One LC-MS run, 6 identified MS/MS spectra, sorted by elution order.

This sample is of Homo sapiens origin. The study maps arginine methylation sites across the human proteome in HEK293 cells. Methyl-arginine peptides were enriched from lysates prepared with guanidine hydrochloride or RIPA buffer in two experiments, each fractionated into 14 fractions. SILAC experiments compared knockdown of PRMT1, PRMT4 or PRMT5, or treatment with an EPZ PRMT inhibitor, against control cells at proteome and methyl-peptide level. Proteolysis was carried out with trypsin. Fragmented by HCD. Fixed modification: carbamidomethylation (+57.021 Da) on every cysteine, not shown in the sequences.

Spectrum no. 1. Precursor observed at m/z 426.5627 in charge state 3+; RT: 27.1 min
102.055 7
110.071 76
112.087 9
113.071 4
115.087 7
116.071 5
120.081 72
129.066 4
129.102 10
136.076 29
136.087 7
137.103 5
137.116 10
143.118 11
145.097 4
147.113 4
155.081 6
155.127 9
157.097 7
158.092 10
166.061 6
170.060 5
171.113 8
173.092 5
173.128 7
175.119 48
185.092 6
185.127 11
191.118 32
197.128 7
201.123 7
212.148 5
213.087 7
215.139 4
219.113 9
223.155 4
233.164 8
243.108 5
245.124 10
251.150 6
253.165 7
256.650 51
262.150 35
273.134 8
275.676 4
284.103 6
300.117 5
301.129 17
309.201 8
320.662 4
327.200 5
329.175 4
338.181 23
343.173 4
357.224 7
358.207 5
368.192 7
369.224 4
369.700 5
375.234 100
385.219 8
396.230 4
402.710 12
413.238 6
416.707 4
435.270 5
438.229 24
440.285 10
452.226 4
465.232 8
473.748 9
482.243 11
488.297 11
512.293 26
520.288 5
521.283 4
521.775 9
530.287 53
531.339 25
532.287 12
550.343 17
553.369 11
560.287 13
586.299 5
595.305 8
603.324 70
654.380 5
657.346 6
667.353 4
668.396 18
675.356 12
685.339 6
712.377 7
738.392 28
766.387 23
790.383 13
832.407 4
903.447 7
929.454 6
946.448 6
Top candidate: AFIRDYHLSR
Confidence: 0.99
Peaks accounted for: y3 (375.234), imm H (110.071), imm F (120.081), b5 (603.324), y8^2 (530.287), y4^2 (256.650), y1 (175.119), y2 (262.150), a2 (191.118), imm Y (136.076), a6 (738.392), y4 (512.293), b6 (766.387), y5^2 (338.181), int. YH (301.129), y6 (790.383), int. FIRD (532.287), y5 (675.356), b4 (488.297), y2-NH3 (245.124), y1-NH3 (158.092), y7^2 (473.748), b2 (219.113), y8-NH3^2 (521.775), imm R-NH3 (112.087), int. IRD (385.219), y7-NH3^2 (465.232), int. YH-CO (273.134), y9-NH3^2 (595.305), y3-H2O (357.224), int. LS (201.123), int. LS-CO (173.128), b7 (903.447), int. HL (251.150), y7-NH3 (929.454), y5-H2O (657.346), y3-NH3 (358.207), b5-NH3 (586.299), int. HL-CO (223.155), y5-H2O^2 (329.175), y8-H2O^2 (521.283), b7^2 (452.226)

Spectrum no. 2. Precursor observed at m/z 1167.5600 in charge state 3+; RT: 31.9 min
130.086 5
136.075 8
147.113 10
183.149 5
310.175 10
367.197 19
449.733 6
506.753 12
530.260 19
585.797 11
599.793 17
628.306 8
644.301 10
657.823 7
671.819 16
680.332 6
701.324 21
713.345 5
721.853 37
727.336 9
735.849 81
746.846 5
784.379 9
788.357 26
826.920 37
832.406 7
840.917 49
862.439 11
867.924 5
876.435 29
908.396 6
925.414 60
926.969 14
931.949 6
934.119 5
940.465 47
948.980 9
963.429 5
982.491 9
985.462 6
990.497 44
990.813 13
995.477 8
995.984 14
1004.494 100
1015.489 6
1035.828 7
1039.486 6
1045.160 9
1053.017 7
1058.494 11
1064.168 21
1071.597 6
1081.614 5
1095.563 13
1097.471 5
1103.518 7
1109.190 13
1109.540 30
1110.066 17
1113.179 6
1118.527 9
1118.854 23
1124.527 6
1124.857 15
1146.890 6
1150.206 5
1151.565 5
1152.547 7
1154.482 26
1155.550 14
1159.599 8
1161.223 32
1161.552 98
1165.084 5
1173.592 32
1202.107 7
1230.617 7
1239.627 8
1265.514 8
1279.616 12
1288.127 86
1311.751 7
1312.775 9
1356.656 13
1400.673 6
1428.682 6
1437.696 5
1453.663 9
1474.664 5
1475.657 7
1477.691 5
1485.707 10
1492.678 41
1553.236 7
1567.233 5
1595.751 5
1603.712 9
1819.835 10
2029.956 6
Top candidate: RRQTNNQNWGSQPIAQQPLQGGDHSGNYGYK isolated at M+1
Confidence: 0.90
Peaks accounted for: b17^2 (1004.494), p-NH3^3 (1161.552), b23^2 (1288.127), b12^2 (735.849), y8 (925.414), b14^2 (840.917), b16^2 (940.465), y14 (1492.678), b20^2 (1173.592), p-H2O^3 (1161.223), b15^2 (876.435), y7 (788.357), y11 (1154.482), y6 (701.324), y3 (367.197), y4 (530.260), b9^2 (599.793), b11^2 (671.819), b17-NH3^2 (995.984), b24^2 (1356.656), b23-NH3^2 (1279.616), b8^2 (506.753), y2 (310.175), b27^2 (1485.707), y1 (147.113), y17 (1819.835), y5 (644.301), b13^2 (784.379), b12-NH3 (1453.663), y15-NH3 (1603.712), b12-NH3^2 (727.336), b8-NH3 (995.477), b10^2 (628.306), imm Y (136.075), y12-NH3 (1265.514), b21^2 (1202.107), b22^2 (1230.617), b18^2 (1053.017), b14-NH3^2 (832.406), y14-NH3 (1475.657), y19^2 (1015.489), b7^2 (449.733), y19 (2029.956), b26^2 (1428.682), b16-NH3^2 (931.949), y8-NH3 (908.396), y14-H2O (1474.664), y1-NH3 (130.086), b15-NH3^2 (867.924), b20-NH3^2 (1165.084), b28^2 (1567.233), y10 (1097.471), y14^2 (746.846), b29^2 (1595.751)

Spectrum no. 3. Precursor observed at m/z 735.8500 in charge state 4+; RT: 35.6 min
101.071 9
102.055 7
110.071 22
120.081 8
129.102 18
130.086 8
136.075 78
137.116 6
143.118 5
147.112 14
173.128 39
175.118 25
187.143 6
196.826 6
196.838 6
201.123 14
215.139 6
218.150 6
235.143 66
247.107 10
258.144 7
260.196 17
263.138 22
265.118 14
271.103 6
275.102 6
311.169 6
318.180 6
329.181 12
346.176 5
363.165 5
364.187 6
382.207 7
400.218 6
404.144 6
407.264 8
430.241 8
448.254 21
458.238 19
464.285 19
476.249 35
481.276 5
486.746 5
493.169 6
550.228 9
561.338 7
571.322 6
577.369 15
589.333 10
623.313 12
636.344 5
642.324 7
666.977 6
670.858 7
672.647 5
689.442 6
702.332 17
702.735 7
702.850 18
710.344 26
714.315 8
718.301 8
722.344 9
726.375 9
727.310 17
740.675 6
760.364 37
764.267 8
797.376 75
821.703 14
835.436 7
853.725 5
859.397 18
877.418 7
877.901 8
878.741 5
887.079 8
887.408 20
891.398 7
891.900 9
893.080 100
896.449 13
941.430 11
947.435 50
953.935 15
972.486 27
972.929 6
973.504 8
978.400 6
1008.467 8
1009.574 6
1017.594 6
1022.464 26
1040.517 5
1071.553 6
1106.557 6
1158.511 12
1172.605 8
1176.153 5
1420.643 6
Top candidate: VYTLNEDRQWDDRGTGHVSSGYVER isolated at M+1
Confidence: 0.90
Peaks accounted for: y23^3 (893.080), imm Y (136.075), y7 (797.376), a2 (235.143), y24^3 (947.435), y14^2 (760.364), b17^2 (1022.464), y6 (710.344), y1 (175.118), imm H (110.071), b2 (263.138), y22^3 (859.397), y13^2 (702.850), y18^3 (702.332), b16^2 (953.935), int. YT (265.118), y21^3 (821.703), y8 (896.449), int. TLN (329.181), y5 (623.313), int. YT-H2O (247.107), imm Q (101.071), imm E (102.055), int. TLN-H2O (311.169), b3 (364.187), b11 (1420.643), int. TL-CO (187.143), int. TL (215.139), y19^3 (740.675), b3-H2O (346.176)

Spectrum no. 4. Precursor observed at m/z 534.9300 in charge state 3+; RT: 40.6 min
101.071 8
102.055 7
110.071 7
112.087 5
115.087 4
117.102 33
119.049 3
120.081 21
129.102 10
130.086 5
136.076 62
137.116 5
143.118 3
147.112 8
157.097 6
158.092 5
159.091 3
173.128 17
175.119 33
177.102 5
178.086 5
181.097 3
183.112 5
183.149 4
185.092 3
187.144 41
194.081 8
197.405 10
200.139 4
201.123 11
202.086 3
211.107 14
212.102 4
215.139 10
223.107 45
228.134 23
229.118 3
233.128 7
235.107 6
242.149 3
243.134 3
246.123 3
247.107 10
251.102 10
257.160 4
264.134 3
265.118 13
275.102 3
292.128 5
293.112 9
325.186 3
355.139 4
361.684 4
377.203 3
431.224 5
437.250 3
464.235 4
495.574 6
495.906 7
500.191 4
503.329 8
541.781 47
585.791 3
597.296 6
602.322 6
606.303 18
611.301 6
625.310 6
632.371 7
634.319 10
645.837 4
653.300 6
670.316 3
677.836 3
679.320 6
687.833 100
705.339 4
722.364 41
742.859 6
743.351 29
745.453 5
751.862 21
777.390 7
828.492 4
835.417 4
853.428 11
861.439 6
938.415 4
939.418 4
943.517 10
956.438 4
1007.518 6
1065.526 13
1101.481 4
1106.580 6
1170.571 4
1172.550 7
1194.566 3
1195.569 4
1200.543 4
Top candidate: VQYEGFRPGMYVR isolated at M+1
Confidence: 0.90
Peaks accounted for: y11^2 (687.833), imm Y (136.076), y9^2 (541.781), y6 (722.364), y1 (175.119), y12-NH3^2 (743.351), b2 (228.134), y12^2 (751.862), imm F (120.081), y10^2 (606.303), b2-NH3 (211.107), y9-NH3 (1065.526), int. YE-CO (265.118), int. YE (293.112), imm Q (101.071), imm E (102.055), y5 (625.310), y10-H2O^2 (597.296), y12-H2O^2 (742.859), y11-NH3^2 (679.320), y7-NH3 (861.439), imm R-NH3 (112.087), y1-NH3 (158.092), int. QY (292.128), y7-NH3^2 (431.224), y10-NH3 iso1 (1195.569), y6^2 (361.684), y6-NH3 (705.339), a2 (200.139), y2-NH3 (257.160), int. QY-CO (264.134), y10-NH3 (1194.566), int. YE-H2O (275.102), y3 (437.250)

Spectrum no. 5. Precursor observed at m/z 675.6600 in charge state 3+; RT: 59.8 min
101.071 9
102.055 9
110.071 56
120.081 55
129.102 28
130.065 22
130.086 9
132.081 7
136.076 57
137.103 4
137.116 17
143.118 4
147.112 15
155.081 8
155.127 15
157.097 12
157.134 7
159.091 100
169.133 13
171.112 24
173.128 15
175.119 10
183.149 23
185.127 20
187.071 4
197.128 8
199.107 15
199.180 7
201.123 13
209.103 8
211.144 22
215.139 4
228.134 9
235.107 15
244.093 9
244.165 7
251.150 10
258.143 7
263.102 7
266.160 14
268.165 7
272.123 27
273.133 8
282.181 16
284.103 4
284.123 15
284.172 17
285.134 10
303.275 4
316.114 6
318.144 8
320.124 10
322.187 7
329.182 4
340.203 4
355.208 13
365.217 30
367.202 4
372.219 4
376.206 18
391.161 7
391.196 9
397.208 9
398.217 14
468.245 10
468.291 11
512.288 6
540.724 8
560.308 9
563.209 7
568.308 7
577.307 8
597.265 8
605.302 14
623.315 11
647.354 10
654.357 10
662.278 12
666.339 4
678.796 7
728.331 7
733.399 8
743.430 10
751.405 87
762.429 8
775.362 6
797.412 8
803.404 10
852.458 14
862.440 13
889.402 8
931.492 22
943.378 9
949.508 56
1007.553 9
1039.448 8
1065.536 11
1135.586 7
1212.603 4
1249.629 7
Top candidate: VGDFGDAINWPTPGEIAHK isolated at M+1
Confidence: 0.85
Next best: anything else (0.15)
Peaks accounted for: imm W (159.091), y7 (751.405), y9 (949.508), imm H (110.071), imm F (120.081), a2 (129.102), b3 (272.123), int. PT-CO (171.112), y9-H2O (931.492), int. AI (185.127), y7^2 (376.206), y2 (284.172), int. PGE (284.123), int. PT (199.107), y1 (147.112), int. DF-CO (235.107), y8 (852.458), y2-H2O (266.160), int. PGEIAH (605.302), y3 (355.208), b7 (662.278), b2 (157.097), y4 (468.291), int. GDF (320.124), y6 (654.357), int. PGEIA (468.245), y15^2 (803.404), int. PGEI (397.208), int. GDA (244.093), y1-NH3 (130.086), imm E (102.055), int. IN (228.134), y7-H2O (733.399), b9 (889.402), int. PG (155.081), int. AH (209.103), y11 (1249.629), int. IAH (322.187), int. FGDA (391.161), int. AI-CO (157.134), int. DF (263.102), y10 (1135.586), b8 (775.362), y7-H2O^2 (367.202), int. DA (187.071)

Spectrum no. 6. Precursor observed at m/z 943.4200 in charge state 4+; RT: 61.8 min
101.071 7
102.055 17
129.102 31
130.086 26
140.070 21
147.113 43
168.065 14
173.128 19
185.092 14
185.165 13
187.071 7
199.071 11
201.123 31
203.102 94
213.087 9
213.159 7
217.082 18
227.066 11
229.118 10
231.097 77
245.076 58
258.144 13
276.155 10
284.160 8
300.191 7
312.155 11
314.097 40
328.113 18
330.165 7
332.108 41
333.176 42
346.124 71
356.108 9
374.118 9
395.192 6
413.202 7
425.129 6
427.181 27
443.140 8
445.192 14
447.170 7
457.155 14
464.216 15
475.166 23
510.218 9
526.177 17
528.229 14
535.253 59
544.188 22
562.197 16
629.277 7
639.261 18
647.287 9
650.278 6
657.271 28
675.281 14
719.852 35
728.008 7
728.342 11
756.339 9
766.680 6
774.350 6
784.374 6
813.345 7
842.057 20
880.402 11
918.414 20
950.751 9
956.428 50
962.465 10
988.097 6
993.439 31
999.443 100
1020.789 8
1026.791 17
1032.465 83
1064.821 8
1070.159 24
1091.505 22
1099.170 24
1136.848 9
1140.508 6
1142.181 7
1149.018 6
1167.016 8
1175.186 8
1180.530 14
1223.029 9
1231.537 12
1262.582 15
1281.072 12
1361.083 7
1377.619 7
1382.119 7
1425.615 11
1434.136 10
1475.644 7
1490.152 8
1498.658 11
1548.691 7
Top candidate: TEDESLVENNDNIDEEAREELREQVYDAMGEK isolated at M+1
Confidence: 0.90
Peaks accounted for: y25^3 (999.443), a2 (203.102), y26^3 (1032.465), b2 (231.097), b3 (346.124), y5 (535.253), int. ED (245.076), y24^3 (956.428), y1 (147.113), y3 (333.176), int. DES (332.108), int. DES-H2O (314.097), y12^2 (719.852), int. SL (201.123), y1-H2O (129.102), b6-H2O (657.271), y1-NH3 (130.086), y27^3 (1070.159), y28^3 (1099.170), b4 (475.166), b5-H2O (544.188), y18^2 (1091.505), y21^3 (842.057), y23^3 (918.414), int. SL-CO (173.128), int. ES (217.082), b3-H2O (328.113), imm E (102.055), b5 (562.197), y21^2 (1262.582), y4 (464.216), b6 (675.281), int. DESL (445.192), b4-H2O (457.155), y30^3 (1180.530), int. LV-CO (185.165), y2-H2O (258.144), int. ES-H2O (199.071), int. ESL-H2O (312.155), y18^3 iso1 (728.342), int. ED-H2O (227.066), y22^3 (880.402), y25^2 (1498.658), y24-NH3^2 (1425.615), y2 (276.155), int. VE (229.118), y16^2 (962.465), y24^2 (1434.136), a6 (647.287), int. EDE-H2O (356.108), b7-H2O (756.339), int. EDE (374.118), b21^2 (1223.029), b2-H2O (213.087), y25-NH3^2 (1490.152), int. LV (213.159), y29^3 (1142.181), int. ESL (330.165), y7 (813.345), y18^3 (728.008), a4 (447.170), int. DA (187.071), imm Q (101.071), int. SLV (300.191), b7 (774.350), y13^2 (784.374), y19-NH3^2 (1140.508), y19^2 (1149.018), y6 (650.278)